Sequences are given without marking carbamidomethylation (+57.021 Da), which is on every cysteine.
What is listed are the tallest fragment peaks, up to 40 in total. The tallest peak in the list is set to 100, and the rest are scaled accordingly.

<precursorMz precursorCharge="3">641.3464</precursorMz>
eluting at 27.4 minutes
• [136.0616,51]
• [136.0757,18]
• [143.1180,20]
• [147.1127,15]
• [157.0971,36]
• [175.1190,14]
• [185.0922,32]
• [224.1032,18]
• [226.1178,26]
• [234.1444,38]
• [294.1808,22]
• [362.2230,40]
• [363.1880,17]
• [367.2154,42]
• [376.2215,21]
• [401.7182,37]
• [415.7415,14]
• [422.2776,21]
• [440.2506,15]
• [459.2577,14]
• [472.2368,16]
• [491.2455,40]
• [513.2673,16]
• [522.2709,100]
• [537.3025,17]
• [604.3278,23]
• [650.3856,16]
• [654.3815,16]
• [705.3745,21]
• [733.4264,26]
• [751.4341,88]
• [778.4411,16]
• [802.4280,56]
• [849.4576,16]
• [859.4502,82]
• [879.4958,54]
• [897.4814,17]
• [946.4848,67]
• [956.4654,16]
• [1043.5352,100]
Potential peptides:
* GAPPVKDLTPSGPTIQESK [99%]
Calculated mass: 1921.0157 Da
Precursor error: +0.9 ppm
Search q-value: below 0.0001
Source protein: Aminoacyl peptidase (CCNA_02753, A0A0H3C9W9)
Protein positions: 195-213
Protein's organism: Caulobacter vibrioides
Residues whose order the peaks leave open: G1-A2, P4-L8
Peak identities:
| m/z | ion |
|---|---|
| 147.11 | y_1 |
| 234.14 | y_2 |
| 363.19 | y_3 |
| 491.25 | y_4 |
| 604.33 | y_5 |
| 705.37 | y_6 |
| 802.43 | y_7 |
| 401.72 | y_7++ |
| 859.45 | y_8 |
| 946.48 | y_9 |
| 1043.54 | y_10 |
| 522.27 | y_10++ |
| 897.48 | y_17++ |
| 226.12 | b_3 |
| 778.44 | b_8 |
| 879.50 | b_9 |
| 440.25 | b_9++ |
| 513.27 | y_10-H2O++ |
| 157.10 | int. PS-CO |
| 185.09 | int. PS |
| 294.18 | int. PPV |
| 422.28 | int. PPVK |
| 472.24 | int. TIQE |
| 537.30 | int. PPVKD |
| 650.39 | int. PPVKDL |
| 654.38 | int. PVKDLT |

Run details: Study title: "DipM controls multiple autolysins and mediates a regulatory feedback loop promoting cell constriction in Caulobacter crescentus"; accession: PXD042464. The sample material stems from Caulobacter vibrioides. Sample details: strain: NA1000 derivative; material: cells; extract: anti-FLAG co-immunoprecipitation after formaldehyde crosslinking. The digestion used trypsin. Mass spectrometer: Q Exactive Plus. Fragmentation method: HCD.